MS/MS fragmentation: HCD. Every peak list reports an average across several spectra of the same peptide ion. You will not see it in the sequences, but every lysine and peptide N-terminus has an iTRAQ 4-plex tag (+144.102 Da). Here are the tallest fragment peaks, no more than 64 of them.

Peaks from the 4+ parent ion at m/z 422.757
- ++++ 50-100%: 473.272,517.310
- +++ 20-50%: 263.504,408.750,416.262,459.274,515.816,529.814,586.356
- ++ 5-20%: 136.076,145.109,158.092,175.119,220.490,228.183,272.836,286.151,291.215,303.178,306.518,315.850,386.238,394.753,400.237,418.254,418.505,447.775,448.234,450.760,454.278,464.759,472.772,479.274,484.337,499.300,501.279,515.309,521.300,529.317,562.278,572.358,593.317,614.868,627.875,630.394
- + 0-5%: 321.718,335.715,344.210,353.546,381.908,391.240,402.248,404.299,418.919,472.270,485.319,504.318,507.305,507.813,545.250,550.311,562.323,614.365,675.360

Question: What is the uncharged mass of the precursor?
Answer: A neutral mass of 1686.999 Da follows from (m/z − 1.00728) × 4.

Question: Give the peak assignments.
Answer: 473.27 = b5++; 517.31 = y4; 529.81 = b6++; 416.26 = y3; 586.36 = b7++; 408.75 = b4++; 315.85 = b5+++; 464.76 = b5-NH3++; 627.88 = b8-H2O++; 272.84 = b4+++; 145.11 = tag ion; 303.18 = y2; 175.12 = y1; 418.25 = precursor-H2O++++; 630.39 = y5; 521.30 = b6-NH3++; 286.15 = y2-NH3; 400.24 = b4-NH3++; 418.51 = precursor-NH3++++; 499.30 = y4-H2O; 158.09 = y1-NH3; 335.72 = b3-NH3++; 353.55 = b6+++; 391.24 = b7+++; 402.25 = KE internal

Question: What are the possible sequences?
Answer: NRKEELLTLQR
Match confidence: 99%